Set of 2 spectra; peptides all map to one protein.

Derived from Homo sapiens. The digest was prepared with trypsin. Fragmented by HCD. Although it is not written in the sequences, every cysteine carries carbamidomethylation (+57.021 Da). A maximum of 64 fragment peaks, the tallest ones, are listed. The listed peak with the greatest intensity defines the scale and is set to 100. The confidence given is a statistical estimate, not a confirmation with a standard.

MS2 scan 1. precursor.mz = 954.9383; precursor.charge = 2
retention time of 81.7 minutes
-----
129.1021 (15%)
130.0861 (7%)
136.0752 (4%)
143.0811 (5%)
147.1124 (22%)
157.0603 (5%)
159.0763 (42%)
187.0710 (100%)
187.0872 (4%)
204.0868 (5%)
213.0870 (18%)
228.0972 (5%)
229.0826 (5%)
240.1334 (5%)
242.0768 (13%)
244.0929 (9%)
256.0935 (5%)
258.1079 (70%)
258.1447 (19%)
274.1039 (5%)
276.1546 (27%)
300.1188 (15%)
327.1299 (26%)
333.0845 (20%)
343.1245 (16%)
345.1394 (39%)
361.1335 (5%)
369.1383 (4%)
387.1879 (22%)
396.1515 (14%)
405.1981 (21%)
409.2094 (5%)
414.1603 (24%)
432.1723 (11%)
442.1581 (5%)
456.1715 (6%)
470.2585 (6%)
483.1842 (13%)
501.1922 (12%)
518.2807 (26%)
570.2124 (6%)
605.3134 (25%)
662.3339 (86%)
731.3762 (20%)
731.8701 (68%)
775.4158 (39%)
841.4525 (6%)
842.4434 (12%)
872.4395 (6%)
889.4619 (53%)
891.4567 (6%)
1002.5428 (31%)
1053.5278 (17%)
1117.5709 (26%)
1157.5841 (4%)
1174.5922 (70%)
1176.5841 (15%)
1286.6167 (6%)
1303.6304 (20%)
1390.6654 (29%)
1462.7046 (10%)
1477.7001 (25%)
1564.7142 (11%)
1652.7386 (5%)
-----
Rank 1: DAASSSSEGN[+0.9840]LNLGSLEEK
Probability correct: 99%
Peaks accounted for:
- 187.0710: b2+
- 662.3339: y6+
- 258.1079: b3+
- 1174.5922: y11+
- 889.4619: y8+
- 159.0763: a2+
- 775.4158: y7+
- 345.1394: b4+
- 1002.5428: y9+
- 1390.6654: y13+
- 276.1546: y2+
- 518.2807: y4+
- 1117.5709: y10+
- 327.1299: b4-H2O+
- 1477.7001: y14+
- 605.3134: y5+
- 414.1603: b5-H2O+
- 147.1124: y1+
- 387.1879: y3-H2O+
- 405.1981: y3+
- 1303.6304: y12+
- 258.1447: y2-H2O+
- 129.1021: y1-H2O+
- 501.1922: b6-H2O+
- 432.1723: b5+
- 130.0861: y1-NH3+
- 872.4395: y8-NH3+
- 1286.6167: y12-NH3+
- 274.1039: SEG internal
- 256.0935: SEG-H2O internal
- 361.1335: SSEG internal
- 143.0811: AA internal

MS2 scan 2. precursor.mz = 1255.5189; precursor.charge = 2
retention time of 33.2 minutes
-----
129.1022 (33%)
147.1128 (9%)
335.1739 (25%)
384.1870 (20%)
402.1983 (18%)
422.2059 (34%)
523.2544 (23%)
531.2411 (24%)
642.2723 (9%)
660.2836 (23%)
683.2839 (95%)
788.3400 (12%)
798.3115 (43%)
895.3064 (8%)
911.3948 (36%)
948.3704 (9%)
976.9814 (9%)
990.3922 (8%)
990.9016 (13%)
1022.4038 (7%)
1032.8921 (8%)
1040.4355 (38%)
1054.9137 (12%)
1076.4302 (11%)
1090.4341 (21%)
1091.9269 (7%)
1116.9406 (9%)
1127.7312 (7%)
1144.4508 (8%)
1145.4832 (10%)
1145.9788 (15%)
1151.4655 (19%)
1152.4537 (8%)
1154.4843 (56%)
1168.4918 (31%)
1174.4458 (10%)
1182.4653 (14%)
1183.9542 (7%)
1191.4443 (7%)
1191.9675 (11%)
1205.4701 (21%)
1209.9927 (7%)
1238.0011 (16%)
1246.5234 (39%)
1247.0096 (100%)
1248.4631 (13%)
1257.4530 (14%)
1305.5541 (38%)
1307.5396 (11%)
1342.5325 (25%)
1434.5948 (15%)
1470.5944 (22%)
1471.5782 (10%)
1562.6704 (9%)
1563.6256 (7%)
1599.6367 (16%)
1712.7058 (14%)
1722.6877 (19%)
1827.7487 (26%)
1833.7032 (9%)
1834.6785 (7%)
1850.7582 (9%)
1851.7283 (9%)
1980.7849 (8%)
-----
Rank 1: SDKAEEQCQEHQELDCTSGMK
Probability correct: 99%
Peaks accounted for:
- 1247.0096: precursor-NH3++
- 683.2839: y6+
- 1154.4843: y19++
- 798.3115: y7+
- 1305.5541: y11+
- 1040.4355: y9+
- 911.3948: y8+
- 422.2059: y4+
- 129.1022: y1-H2O+
- 1168.4918: y10+
- 1827.7487: b15+
- 1342.5325: b11+
- 335.1739: y3+
- 531.2411: b5+
- 523.2544: y5+
- 660.2836: b6+
- 1470.5944: b12+
- 1090.4341: y18++
- 1205.4701: b10+
- 384.1870: b4-H2O+
- 1151.4655: y10-NH3+
- 1722.6877: y14+
- 402.1983: b4+
- 1599.6367: b13+
- 1145.9788: y19-NH3++
- 1434.5948: y12+
- 1182.4653: b20++
- 1712.7058: b14+
- 990.9016: y16++ 13C
- 788.3400: b7+
- 1054.9137: y17++
- 1076.4302: b9+
- 1145.4832: y19-H2O++
- 1833.7032: y15-NH3+
- 642.2723: b6-H2O+
- 1850.7582: y15+
- 147.1128: y1+
- 1116.9406: b19++
- 948.3704: b8+
- 990.3922: y16++

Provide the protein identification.
A-kinase anchor protein 4 (AKAP4, Q5JQC9).

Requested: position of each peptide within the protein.
DAASSSSEGNLNLGSLEEK (59-77), SDKAEEQCQEHQELDCTSGMK (670-690).

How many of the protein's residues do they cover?
Sequence coverage is 5% (40 of 854 residues).